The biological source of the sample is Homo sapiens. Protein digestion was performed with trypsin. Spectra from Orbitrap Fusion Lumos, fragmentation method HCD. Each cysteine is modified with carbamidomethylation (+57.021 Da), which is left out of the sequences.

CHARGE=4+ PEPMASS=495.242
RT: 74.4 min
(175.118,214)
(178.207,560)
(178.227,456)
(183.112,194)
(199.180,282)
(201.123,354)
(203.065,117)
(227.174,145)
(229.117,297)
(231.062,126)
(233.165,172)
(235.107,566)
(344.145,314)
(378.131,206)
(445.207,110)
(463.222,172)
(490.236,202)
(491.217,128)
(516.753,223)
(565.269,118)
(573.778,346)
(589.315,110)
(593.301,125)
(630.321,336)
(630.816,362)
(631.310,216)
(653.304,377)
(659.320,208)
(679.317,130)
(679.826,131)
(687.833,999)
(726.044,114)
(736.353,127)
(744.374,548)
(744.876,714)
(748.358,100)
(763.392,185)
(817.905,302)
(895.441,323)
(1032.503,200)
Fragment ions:
175.118 y1
490.236 y3
653.304 y4
895.441 y5
1032.503 y6
516.753 y6²⁺
573.778 y7²⁺
630.321 y8²⁺
687.833 y9²⁺
744.374 y10²⁺
817.905 y11²⁺
229.117 b2
344.145 b3
491.217 b4
565.269 y7-NH3²⁺
679.317 y9-NH3²⁺
736.353 b11-NH3²⁺
201.123 a2
463.222 a4
203.065 int(DD-CO)
231.062 int(DD)
378.131 int(DDF)
744.876 y10²⁺ M+1
Top candidate: LDDFLDLNHK(gg)YWER 0.99
Modifications: a diglycine remnant of ubiquitin on K10
Matched intensity: 63%
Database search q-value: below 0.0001
Protein's organism: Homo sapiens
Precursor neutral mass: 1976.939 Da